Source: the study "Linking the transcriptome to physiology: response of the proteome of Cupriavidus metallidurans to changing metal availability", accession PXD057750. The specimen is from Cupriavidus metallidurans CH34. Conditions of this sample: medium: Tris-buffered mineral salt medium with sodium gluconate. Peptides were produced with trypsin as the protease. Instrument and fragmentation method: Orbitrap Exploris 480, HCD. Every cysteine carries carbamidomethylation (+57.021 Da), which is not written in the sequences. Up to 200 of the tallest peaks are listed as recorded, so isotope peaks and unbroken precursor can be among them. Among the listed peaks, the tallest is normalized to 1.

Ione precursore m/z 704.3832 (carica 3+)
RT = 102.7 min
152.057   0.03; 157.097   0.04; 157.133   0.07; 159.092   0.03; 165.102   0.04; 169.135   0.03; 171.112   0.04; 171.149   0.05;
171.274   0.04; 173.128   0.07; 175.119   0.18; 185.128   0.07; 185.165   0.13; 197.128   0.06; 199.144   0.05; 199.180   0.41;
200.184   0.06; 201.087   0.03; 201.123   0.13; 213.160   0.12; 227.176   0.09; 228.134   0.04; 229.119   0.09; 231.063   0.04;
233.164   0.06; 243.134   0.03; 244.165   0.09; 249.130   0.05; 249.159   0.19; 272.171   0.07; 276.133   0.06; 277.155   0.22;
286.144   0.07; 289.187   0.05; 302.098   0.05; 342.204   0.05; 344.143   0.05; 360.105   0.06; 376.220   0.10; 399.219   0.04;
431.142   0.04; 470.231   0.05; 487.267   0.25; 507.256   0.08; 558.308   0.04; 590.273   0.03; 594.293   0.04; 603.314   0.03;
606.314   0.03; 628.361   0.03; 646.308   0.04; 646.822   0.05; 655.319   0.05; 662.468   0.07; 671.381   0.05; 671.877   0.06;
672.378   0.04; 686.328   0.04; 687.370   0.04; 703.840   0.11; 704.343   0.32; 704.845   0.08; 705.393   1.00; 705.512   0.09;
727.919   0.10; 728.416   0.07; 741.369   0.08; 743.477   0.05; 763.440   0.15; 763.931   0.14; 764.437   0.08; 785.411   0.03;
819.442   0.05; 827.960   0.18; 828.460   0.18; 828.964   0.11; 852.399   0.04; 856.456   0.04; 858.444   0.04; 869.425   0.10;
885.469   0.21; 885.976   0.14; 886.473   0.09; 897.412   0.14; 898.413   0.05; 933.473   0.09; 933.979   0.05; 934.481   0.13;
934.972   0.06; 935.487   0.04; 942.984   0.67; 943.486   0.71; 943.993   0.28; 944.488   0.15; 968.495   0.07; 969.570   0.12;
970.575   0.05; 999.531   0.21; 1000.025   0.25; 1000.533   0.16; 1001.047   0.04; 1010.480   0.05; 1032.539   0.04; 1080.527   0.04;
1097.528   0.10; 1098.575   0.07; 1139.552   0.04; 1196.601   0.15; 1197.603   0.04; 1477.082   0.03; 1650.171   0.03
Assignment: ILDDEALSREPETLILQR
Confidence in the match: 0.99
Other candidates: nothing close
PTMs: none | Theoretical neutral mass: 2110.1270 Da | Error: +0.4 ppm | Bond coverage: 10 of 17 | Protein match: Phosphoenolpyruvate-protein phosphotransferase (ptsI, Q1LRU4) | Position in protein: 82-99 | Cleavage: one end was not made by the enzyme | Residues whose order the peaks leave open: S8-E10, P11-E12, T13-Q17
Assigned peaks: 943.486 [y16++ iso1]; 942.984 [y16++]; 199.180 [a2]; 943.993 [y16++ iso2]; 1000.025 [y17++ iso1]; 999.531 [y17++]; 885.469 [y15++]; 828.460 [y14++ iso1]; 175.119 [y1]; 827.960 [y14++]; 1000.533 [y17++ iso2]; 763.440 [y13++]; 944.488 [y16++ iso3]; 885.976 [y15++ iso1]; 934.481 [y16-NH3++]; 969.570 [y8]; 828.964 [y14++ iso2]; 727.919 [y12++]; 227.176 [b2]; 886.473 [y15++ iso2]; 728.416 [y12++ iso1]; 200.184 [a2 iso1]; 360.105 [int DDE]; 671.877 [y11++ iso1]; 970.575 [y8 iso1]; 743.477 [y6]; 344.143 [int LDD]; 819.442 [y14-NH3++]; 342.204 [b3]; 671.381 [y11++]; 431.142 [int DDEA]; 672.378 [y11++ iso2]